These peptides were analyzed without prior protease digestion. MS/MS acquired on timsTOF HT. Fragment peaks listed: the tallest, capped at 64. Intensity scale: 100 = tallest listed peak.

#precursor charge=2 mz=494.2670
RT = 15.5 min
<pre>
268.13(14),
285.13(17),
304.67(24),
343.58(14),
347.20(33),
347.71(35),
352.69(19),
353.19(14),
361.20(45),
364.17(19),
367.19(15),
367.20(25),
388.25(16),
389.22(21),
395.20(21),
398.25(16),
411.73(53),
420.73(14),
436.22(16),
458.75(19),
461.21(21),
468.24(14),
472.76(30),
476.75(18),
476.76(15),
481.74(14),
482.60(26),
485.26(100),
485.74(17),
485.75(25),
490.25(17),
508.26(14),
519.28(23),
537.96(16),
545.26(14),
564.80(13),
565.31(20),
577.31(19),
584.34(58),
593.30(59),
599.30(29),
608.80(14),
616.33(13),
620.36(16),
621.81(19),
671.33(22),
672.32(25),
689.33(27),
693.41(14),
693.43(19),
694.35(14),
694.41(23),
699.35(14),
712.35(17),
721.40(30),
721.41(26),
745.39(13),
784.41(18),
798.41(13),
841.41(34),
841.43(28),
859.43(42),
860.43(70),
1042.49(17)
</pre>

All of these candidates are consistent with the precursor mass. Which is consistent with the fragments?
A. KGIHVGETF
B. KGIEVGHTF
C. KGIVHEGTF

Option B: KGIEVGHTF. The b and y ions that match come to 5 for A, 7 for B and 5 for C.

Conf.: very strong
Annotated peaks: {"461.21": "y4", "689.33": "y6", "859.43": "y8", "584.34": "b6", "721.40": "b7", "361.20": "b7^2", "411.73": "b8^2", "671.33": "y6-18", "784.41": "y7-18", "841.43": "y8-18", "352.69": "b7-17^2", "693.41": "a7", "485.26": "prec-18^2", "485.75": "prec-17^2", "395.20": "int(VGHT)"}